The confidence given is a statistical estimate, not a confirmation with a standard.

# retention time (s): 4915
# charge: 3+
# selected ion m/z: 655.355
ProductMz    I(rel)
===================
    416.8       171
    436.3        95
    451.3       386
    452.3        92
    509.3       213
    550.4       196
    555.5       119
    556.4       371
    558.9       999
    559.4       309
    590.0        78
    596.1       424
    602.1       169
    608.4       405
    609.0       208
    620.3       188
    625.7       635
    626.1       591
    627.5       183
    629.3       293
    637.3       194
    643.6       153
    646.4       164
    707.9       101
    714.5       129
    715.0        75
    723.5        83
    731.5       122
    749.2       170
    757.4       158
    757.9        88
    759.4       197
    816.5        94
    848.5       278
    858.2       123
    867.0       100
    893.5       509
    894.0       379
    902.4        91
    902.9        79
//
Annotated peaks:
- y8+, 749.2
- y9+, 848.5
- b4+, 731.5
- b8++, 558.9
- b9++, 608.4
- b11++, 723.5
- b13++, 816.5
- b14++, 867.0
- b15++, 902.4
- b15-H2O++, 893.5
Sequence: [TMTpro]-VVDITGQVVTEDATAAA, probability 60%; or something unlisted, probability 40%

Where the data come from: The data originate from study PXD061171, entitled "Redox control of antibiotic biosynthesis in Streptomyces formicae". Sample species: Streptomyces formicae. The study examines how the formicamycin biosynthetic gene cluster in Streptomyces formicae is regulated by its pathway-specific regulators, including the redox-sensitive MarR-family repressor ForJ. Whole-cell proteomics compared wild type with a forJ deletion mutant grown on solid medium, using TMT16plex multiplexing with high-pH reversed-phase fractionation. Conditions of this sample: material: whole-cell biomass; medium: SFM agar; time: 5 days growth. Cleavage enzyme: trypsin. Tandem mass spectra were obtained on Orbitrap Eclipse by means of CID fragmentation. Expect fragment mass errors of up to 0.5 m/z.